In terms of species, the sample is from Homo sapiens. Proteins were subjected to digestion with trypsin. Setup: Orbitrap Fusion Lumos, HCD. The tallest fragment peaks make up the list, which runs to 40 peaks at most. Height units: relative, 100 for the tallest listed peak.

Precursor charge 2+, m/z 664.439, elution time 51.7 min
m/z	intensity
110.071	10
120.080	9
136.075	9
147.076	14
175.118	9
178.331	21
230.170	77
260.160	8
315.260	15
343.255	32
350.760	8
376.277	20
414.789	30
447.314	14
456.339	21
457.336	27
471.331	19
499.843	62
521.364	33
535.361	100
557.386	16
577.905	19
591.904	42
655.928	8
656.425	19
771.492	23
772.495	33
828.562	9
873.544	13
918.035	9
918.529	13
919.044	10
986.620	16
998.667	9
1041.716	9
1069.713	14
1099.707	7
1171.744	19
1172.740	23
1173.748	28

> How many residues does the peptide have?
8 residues.

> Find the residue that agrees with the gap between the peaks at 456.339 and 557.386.
The observed gap, 101.047, agrees with the residue mass of threonine (T), 101.048.

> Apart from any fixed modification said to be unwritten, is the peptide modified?
Yep: a TMT 6/10/11-plex tag on the N-terminus and a TMT 6/10/11-plex tag on K8.

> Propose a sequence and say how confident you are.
{"(+229.16)-LITPQVAK(+229.16)": "99%"}

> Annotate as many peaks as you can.
230.17: tag ion
343.26: b1
771.49: y5
456.34: b2
376.28: y1
557.39: b3
315.26: a1
447.31: y2
655.93: precursor-NH3++

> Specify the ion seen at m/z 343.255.
The ion at m/z 343.255 is b1, corresponding to the first residue (L), charge 1+.

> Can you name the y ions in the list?
y1, y2 and y5.